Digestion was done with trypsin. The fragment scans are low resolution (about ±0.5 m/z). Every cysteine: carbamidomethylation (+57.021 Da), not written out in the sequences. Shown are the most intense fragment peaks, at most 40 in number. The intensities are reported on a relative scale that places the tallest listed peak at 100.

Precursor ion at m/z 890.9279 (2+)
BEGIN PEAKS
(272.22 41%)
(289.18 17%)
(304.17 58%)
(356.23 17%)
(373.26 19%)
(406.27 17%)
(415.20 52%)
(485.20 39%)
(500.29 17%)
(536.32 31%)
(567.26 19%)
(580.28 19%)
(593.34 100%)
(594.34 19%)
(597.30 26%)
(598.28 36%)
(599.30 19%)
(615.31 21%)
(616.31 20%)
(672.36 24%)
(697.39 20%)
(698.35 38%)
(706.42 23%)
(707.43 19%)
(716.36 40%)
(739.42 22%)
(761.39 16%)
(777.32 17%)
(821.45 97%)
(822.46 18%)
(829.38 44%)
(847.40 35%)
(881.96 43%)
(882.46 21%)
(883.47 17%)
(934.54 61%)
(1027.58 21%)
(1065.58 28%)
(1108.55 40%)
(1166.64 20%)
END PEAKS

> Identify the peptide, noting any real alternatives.
GDNQSLTMIDLGYTPR [99%]

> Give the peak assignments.
y_2 272.22 | y_3-NH3 356.23 | y_3 373.26 | b_4 415.20 | b_5-NH3 485.20 | y_4 536.32 | y_5 593.34 | y_5 M+1 594.34 | b_6-H2O 597.30 | b_6-NH3 598.28 | b_6-NH3 M+1 599.30 | b_6 615.31 | b_7-H2O 698.35 | y_6 706.42 | b_7 716.36 | y_7 821.45 | y_7 M+1 822.46 | b_8-H2O 829.38 | b_8 847.40 | prec-H2O++ 881.96 | y_8 934.54 | y_9 1065.58 | y_10 1166.64

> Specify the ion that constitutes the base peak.
That's y_5 at m/z 593.34, in other words the last 5 residues (GYTPR), charge 1+.

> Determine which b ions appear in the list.
b4, b6, b7 and b8.